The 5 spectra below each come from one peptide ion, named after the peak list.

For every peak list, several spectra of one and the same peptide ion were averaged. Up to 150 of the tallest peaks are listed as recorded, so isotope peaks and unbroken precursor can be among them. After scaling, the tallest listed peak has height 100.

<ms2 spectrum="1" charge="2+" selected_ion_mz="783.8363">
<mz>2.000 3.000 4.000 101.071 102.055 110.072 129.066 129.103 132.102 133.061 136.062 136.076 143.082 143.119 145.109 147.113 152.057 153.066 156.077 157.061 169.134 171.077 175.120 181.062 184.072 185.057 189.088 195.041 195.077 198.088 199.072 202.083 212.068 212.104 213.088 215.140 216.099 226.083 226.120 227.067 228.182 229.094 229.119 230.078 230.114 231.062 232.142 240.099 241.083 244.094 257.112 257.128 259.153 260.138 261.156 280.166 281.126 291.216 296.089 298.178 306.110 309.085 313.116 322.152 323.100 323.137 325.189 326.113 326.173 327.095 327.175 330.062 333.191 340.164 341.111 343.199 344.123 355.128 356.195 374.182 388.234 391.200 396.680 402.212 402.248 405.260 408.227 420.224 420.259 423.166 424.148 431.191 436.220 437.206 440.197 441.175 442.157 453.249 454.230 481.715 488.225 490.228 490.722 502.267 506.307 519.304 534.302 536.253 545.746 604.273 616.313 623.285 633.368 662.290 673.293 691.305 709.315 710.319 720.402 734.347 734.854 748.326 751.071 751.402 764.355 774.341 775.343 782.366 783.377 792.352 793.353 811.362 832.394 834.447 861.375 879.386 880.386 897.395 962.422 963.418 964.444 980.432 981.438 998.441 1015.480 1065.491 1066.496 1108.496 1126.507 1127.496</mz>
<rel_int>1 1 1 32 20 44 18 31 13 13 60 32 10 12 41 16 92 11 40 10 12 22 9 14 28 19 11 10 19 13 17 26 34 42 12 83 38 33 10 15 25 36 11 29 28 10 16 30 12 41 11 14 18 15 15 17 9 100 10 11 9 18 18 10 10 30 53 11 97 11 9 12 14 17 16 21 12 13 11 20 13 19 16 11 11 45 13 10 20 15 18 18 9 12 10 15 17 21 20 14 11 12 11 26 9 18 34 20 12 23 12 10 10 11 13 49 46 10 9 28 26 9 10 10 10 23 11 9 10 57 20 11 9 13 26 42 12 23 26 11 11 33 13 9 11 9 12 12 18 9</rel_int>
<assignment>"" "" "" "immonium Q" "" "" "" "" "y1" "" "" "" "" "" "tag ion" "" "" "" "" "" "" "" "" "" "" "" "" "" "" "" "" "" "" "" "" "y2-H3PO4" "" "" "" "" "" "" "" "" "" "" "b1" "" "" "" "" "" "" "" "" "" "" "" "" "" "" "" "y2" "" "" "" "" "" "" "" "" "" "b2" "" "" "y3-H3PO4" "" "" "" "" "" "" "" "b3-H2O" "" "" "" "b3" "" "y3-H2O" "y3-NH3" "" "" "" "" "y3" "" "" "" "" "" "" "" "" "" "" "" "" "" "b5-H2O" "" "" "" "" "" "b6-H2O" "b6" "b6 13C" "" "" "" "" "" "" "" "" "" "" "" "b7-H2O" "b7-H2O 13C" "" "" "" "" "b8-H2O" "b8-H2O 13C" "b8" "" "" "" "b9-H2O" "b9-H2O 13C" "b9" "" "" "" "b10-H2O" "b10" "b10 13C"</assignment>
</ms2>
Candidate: [iTRAQ4plex]-STSDSSTSTQQT[Phospho]L
Confidence in the match: 0.99
Competing matches: -

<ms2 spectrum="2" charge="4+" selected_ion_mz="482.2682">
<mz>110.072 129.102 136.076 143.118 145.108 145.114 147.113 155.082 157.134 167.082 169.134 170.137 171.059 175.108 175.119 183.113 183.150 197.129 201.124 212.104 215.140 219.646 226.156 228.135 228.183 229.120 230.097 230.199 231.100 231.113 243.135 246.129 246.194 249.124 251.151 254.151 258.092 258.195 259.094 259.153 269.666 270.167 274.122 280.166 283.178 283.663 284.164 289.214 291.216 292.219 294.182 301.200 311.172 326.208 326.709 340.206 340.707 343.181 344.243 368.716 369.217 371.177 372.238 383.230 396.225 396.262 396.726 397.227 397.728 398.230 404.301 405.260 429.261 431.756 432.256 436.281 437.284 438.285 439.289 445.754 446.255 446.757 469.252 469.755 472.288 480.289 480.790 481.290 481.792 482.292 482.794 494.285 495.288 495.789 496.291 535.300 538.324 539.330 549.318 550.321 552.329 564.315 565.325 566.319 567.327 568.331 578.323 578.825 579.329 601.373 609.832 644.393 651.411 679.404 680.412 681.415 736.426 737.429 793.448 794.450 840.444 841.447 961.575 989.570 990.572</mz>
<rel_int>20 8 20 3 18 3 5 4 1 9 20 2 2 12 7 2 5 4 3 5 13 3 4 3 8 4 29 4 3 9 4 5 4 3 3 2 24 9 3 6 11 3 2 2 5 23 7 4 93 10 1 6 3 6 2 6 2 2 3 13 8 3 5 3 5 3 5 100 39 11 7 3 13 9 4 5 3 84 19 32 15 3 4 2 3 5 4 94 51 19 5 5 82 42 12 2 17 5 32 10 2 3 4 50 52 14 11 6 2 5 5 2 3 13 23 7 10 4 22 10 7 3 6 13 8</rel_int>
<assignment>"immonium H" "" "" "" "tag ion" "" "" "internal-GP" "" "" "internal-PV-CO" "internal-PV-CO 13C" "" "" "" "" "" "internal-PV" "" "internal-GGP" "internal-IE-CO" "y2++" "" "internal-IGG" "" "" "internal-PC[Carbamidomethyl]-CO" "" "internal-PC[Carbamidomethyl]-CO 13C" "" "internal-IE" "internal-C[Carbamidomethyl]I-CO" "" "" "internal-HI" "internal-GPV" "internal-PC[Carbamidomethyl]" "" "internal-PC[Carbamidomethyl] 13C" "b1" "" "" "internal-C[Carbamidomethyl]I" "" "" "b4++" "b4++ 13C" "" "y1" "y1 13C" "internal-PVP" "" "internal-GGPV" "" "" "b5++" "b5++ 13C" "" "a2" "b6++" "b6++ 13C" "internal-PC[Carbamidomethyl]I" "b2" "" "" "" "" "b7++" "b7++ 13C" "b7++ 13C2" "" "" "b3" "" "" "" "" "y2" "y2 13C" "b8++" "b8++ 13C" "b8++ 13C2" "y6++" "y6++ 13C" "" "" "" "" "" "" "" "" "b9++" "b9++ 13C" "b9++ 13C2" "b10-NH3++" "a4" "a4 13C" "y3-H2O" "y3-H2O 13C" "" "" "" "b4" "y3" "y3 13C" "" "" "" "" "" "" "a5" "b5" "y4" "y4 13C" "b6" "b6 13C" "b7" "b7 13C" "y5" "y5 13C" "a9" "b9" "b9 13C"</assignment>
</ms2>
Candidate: [iTRAQ4plex]-NIGHIGGPVPC[Carbamidomethyl]IEFK[iTRAQ4plex]
Confidence in the match: 0.99
Competing matches: -

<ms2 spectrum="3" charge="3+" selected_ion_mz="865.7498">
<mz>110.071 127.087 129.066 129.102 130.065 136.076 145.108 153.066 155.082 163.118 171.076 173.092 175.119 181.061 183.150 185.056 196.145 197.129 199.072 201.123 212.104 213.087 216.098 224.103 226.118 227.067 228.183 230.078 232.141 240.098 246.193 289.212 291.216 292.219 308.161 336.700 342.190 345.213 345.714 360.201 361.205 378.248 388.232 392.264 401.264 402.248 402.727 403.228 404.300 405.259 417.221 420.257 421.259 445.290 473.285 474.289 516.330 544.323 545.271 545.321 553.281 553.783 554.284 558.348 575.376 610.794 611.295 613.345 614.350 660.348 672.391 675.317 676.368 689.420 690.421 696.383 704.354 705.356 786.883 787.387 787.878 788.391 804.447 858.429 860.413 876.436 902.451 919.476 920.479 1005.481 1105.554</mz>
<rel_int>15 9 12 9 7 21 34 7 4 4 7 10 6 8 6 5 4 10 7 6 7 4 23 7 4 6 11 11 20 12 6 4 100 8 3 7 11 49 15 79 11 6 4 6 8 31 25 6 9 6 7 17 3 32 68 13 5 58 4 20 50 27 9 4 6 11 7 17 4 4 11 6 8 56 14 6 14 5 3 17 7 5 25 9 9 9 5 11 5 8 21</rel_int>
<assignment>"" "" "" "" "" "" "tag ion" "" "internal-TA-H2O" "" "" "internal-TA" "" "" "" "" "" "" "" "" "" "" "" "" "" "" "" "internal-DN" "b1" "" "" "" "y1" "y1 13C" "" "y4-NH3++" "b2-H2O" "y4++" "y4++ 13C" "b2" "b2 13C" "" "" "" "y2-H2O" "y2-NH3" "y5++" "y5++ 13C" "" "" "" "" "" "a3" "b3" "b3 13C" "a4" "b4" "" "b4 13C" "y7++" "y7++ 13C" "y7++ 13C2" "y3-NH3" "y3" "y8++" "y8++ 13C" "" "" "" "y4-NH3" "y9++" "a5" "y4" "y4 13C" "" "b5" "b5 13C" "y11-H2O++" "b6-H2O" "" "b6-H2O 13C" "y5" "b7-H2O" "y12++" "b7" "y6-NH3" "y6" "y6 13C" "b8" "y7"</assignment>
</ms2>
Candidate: [iTRAQ4plex]-SQIAC[Carbamidomethyl]TAEQLEDWDDNRQK[iTRAQ4plex]
Confidence in the match: 0.99
Competing matches: -

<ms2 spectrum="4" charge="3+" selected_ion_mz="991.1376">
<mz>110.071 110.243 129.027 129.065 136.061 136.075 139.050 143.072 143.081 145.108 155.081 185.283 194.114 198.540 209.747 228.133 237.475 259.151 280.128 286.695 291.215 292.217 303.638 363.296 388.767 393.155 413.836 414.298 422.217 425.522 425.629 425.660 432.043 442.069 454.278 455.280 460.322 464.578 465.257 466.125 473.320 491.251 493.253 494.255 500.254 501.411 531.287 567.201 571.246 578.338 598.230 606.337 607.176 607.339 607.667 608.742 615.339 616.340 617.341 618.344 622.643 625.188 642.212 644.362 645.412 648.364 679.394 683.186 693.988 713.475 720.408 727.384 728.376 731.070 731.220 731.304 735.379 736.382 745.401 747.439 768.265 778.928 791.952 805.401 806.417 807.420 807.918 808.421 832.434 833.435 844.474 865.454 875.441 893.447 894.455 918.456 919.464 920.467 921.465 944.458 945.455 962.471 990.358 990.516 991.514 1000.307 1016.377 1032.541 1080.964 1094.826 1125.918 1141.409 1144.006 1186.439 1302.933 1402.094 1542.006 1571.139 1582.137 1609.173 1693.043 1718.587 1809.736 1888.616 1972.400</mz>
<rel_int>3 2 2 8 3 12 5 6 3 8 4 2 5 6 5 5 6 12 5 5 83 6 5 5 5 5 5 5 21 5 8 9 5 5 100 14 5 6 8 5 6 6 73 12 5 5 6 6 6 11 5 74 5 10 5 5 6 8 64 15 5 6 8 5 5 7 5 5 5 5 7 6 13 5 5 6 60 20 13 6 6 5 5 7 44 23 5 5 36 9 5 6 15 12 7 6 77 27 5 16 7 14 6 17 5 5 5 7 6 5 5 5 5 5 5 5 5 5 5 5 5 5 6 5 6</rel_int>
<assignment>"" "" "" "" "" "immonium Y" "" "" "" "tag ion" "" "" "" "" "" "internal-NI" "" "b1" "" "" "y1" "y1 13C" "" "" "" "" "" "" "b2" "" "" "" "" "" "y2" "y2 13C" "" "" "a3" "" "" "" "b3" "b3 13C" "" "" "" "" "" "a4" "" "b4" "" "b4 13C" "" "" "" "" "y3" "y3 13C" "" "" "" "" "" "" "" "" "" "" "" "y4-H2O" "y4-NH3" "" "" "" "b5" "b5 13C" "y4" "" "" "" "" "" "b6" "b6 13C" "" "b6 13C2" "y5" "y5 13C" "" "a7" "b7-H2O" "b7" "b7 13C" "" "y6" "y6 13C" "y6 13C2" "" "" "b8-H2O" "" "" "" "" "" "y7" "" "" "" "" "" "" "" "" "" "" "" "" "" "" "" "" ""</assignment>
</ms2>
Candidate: [iTRAQ4plex]-NYALEASSMGLSNNDNNISSQYYK[iTRAQ4plex]
Confidence in the match: 0.99
Competing matches: -

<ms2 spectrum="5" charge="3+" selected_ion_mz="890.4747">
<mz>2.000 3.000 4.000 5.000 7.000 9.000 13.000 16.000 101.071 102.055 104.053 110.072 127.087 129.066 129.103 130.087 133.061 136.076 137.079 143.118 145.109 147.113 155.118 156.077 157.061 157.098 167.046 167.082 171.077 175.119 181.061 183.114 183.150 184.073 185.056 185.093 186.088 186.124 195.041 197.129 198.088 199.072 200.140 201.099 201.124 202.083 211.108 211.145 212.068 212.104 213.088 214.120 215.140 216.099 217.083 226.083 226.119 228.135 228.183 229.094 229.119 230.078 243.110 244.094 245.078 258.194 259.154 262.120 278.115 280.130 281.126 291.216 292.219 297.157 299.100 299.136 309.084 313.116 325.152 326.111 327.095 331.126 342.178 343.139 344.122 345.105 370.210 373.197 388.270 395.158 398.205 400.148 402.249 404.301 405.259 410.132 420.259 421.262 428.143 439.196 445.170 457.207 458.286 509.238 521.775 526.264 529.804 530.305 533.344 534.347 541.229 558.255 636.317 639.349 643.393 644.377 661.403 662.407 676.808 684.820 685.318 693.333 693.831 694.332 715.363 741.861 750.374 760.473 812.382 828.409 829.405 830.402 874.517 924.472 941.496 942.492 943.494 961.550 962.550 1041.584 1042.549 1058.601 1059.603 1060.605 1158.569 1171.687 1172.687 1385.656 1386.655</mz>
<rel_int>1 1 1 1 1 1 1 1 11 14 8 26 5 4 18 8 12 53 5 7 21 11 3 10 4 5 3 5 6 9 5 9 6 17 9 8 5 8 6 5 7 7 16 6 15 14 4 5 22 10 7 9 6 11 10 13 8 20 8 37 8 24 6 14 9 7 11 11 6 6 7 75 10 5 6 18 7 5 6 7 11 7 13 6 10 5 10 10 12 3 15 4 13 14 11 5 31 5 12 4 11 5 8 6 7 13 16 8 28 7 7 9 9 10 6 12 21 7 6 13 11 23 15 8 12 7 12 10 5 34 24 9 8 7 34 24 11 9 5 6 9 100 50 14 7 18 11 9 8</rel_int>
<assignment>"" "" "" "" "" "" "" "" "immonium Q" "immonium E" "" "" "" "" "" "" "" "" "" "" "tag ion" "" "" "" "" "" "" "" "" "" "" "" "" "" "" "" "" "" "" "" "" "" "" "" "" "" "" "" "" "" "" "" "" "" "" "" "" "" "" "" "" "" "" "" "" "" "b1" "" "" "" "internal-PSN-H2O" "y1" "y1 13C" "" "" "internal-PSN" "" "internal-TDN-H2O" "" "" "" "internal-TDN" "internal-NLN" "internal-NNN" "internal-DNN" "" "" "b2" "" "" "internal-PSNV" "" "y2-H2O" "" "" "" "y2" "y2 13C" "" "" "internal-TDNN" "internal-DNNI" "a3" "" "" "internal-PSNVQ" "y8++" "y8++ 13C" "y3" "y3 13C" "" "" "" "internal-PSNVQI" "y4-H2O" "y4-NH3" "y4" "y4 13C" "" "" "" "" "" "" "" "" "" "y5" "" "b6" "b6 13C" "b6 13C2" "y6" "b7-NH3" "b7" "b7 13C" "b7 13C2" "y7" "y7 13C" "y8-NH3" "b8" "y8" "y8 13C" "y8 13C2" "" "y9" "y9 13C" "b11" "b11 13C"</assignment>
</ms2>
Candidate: [iTRAQ4plex]-NNLNNNITDNNIIPSNVQIEK[iTRAQ4plex]
Confidence in the match: 0.99
Competing matches: -

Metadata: Species: Plasmodium falciparum. Fragmentation technique: HCD.